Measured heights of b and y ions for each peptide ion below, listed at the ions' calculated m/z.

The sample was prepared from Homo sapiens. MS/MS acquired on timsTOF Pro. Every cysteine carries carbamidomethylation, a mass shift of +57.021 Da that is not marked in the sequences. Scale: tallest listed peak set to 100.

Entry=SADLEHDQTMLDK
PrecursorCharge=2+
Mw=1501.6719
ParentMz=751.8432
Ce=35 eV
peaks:
#1 516.230 41 [b5]
#2 768.316 69 [b7]
#3 850.398 74 [y7]
#4 987.456 52 [y8]
#5 997.422 28 [b9]
#6 1116.499 100 [y9]
#7 1241.547 37 [b11]

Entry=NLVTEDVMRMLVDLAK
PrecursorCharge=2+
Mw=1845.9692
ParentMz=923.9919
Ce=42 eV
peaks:
#1 545.329 85 [y5]
#2 557.293 89 [b5]
#3 1058.530 17 [b9]
#4 1189.570 100 [b10]
#5 1520.781 53 [y13]

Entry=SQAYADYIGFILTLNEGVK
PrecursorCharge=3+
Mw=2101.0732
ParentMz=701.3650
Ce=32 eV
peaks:
#1 432.245 93 [y4]
#2 659.372 100 [y6]
#3 760.420 59 [y7]
#4 873.504 50 [y8]
#5 986.588 60 [y9]